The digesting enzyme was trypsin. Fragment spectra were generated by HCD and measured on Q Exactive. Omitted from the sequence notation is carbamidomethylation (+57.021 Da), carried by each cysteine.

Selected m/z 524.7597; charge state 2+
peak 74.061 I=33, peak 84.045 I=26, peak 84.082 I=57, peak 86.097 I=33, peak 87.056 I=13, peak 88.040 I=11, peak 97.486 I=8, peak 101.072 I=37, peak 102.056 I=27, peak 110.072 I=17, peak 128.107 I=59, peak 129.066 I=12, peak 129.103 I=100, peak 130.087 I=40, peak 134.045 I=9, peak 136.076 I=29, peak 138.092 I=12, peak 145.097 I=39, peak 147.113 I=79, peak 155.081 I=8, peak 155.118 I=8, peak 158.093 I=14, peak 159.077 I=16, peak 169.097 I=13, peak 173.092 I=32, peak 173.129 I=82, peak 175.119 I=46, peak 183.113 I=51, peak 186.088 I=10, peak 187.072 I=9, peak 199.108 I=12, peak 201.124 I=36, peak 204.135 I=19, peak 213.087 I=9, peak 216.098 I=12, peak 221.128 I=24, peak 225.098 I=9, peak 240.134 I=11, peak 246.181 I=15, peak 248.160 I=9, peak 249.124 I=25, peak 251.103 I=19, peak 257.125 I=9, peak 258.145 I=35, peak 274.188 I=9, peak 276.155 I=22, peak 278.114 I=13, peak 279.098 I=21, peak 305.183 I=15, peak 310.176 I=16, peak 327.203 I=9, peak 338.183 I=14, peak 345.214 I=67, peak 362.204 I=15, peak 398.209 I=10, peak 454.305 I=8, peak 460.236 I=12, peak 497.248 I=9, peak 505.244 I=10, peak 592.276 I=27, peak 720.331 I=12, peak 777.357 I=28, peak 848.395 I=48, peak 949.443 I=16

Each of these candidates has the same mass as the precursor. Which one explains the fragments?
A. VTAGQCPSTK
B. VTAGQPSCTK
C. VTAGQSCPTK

Final answer: C, VTAGQSCPTK.

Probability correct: 99%
Fragment ions:
74.061,immonium T
84.045,immonium Q-17
84.082,immonium K-17
101.072,immonium Q
129.103,y1-18
130.087,y1-17
147.113,y1
173.129,a2
183.113,b2-18
201.124,b2
248.160,y2
257.125,internal AGQ
327.203,y3-18
345.214,y3
505.244,y4
592.276,y5
720.331,y6
777.357,y7
848.395,y8
949.443,y9